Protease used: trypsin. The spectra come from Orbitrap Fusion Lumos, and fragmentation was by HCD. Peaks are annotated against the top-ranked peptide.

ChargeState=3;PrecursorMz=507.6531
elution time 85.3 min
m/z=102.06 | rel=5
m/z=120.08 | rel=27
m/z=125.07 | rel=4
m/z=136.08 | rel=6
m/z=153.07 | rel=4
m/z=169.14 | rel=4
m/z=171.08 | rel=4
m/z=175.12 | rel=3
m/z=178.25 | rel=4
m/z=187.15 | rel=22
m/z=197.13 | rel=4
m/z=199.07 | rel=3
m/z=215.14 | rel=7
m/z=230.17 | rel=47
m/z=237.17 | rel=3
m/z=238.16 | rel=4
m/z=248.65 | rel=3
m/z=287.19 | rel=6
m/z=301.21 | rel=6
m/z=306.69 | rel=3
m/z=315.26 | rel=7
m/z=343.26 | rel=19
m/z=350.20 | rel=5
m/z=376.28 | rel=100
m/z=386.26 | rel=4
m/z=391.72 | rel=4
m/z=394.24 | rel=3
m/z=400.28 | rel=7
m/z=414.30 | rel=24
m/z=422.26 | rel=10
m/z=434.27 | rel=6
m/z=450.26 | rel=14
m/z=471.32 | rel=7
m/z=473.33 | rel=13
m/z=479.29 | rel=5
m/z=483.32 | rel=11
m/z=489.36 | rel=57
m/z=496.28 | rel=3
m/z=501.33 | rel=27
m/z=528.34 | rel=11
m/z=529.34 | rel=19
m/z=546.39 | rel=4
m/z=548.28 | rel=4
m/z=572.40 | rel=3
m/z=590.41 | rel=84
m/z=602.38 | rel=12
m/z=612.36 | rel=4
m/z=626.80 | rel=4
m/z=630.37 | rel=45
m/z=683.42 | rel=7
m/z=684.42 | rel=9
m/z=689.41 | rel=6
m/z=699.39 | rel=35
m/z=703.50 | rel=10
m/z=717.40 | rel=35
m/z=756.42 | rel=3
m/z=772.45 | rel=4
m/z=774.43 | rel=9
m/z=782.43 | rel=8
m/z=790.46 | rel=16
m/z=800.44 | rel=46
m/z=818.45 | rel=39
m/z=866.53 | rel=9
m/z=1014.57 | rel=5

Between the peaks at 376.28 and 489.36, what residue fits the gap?
Gap of 113.08 observed, consistent with residue mass 113.08 for leucine or isoleucine (L/I).

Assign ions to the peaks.
y1 = 376.28; y2 = 489.36; y3 = 590.41; y4 = 703.50; b1 = 343.26; b2 = 414.30; b3 = 501.33; b4 = 630.37; b5 = 717.40; b6 = 818.45; y3-18 = 572.40; y3-17^2+ = 287.19; b3-18 = 483.32; b4-18 = 612.36; b5-18 = 699.39; b6-18 = 800.44; b8-18 = 1014.57; a1 = 315.26; a3 = 473.33; a4 = 602.38; a5 = 689.41; a6 = 790.46; TI-28 internal = 187.15; TI-18 internal = 197.13; TI internal = 215.14; imm(E) = 102.06; cleaved tag = 230.17

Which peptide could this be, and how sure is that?
[TMT6plex]-LASESTITLK[TMT6plex], probability 0.99

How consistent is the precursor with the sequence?
The error is +9.7 ppm, given a calculated m/z of 507.6482.

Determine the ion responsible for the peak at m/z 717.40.
The peak at m/z 717.40 belongs to b5, i.e. the first 5 residues (LASES), charge 1+.

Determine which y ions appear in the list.
y1, y2, y3 and y4.